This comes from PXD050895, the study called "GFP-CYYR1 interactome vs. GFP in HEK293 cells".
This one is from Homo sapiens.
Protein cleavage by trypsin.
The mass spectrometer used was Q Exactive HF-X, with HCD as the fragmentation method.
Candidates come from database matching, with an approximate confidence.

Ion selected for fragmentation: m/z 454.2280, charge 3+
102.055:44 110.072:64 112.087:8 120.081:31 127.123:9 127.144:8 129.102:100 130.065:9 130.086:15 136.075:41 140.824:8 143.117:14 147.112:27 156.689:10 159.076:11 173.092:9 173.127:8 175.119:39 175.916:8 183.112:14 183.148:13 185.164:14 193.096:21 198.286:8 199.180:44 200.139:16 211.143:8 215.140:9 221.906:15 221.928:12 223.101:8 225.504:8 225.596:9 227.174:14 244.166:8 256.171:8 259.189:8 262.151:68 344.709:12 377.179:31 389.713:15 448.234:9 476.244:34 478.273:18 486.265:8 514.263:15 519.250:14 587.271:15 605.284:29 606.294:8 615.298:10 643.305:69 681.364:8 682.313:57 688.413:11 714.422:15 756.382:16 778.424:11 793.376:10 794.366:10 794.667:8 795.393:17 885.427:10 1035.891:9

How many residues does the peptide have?
Residues: 11.

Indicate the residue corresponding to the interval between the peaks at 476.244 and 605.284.
The interval measures 129.040 and matches glutamate (E), residue mass 129.043.

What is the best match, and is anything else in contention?
VREEEIEVDSR
Estimated probability: 0.99
Other candidates: none close

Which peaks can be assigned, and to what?
102.06	imm(E)
112.09	imm(R-NH3)
120.08	b2-NH3++
175.12	y1
262.15	y2
377.18	y3
476.24	y4
486.27	a4
514.26	b4
587.27	y5-H2O
605.28	y5
643.31	b5
756.38	b6
885.43	b7